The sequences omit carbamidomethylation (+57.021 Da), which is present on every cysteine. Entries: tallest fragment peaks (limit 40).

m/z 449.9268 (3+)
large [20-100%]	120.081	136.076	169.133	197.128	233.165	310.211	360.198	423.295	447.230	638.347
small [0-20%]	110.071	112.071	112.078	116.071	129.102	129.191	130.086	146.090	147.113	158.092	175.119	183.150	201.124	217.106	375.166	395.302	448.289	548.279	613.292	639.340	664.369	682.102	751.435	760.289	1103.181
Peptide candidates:
1. IPVIIYTTSGGAR (confidence 0.99)
Chemical formula: C61H102N16O18 | Monoisotopic mass: 1346.7558 Da | Error: +2.1 ppm | Share of listed intensity explained: 37% | Backbone bonds with an ion: 6 of 12 | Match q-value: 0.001 | Order not fixed by the main ion series: I1-V3, I5-T7, G10-A12
Interpreted peaks: 136.076 is imm(Y), 310.211 is b3, 447.230 is y5, 360.198 is y4, 423.295 is b4, 175.119 is y1, 548.279 is y6, 395.302 is a4, 183.150 is a2, 158.092 is y1-17

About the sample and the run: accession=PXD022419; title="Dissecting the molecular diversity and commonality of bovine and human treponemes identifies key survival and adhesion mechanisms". The digesting enzyme was trypsin. For these measurements the instrument was Q Exactive.